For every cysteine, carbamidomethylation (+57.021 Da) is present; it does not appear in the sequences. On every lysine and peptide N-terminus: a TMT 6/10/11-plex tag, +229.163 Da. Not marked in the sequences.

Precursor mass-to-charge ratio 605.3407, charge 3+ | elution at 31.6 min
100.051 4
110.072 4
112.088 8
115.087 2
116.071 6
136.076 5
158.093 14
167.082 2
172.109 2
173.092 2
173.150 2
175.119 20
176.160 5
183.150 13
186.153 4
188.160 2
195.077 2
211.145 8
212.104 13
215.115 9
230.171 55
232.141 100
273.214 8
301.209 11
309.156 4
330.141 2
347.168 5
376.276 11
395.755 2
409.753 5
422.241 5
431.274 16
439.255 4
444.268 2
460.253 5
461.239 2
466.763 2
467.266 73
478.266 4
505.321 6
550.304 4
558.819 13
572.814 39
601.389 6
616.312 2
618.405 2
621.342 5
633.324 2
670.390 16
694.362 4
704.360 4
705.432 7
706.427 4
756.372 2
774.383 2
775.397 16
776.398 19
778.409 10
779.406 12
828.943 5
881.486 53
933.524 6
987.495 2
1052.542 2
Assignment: ACKDPNPIIDGR
Confidence in the match: confident, 99%
Formula: C72[13C]8H134N20[15N]2O23S
Calculated monoisotopic mass: 1812.9922 Da
Mass error: +4.4 ppm
Intensity explained: 70%
Cleavages seen: 10 of 11
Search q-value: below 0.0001
Neutral mass: 1813.000 Da
Peak assignments:
112.088	imm. R-NH3
158.093	y1-NH3
175.119	y1
183.150	int PI-CO
211.145	int PI
212.104	int PN
215.115	y2-NH3
230.171	whole tag
232.141	y2
273.214	a1
301.209	b1
309.156	int PNP
330.141	y3-NH3
347.168	y3
409.753	b3²⁺
422.241	int PNPI
439.255	int PIID
460.253	y4
461.239	b2
467.266	b4²⁺
572.814	b6²⁺
621.342	b7²⁺
633.324	int CKD
670.390	y6
881.486	y8
933.524	b4

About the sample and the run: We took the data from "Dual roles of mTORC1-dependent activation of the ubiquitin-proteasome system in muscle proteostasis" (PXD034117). The sample analysed here came from Mus musculus. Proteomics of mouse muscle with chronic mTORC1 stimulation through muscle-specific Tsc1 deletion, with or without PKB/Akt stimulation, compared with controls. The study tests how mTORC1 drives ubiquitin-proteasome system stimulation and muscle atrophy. Recorded for this sample: material: skeletal muscle. Proteins were proteolysed with trypsin. Note that the instrument was Q Exactive HF.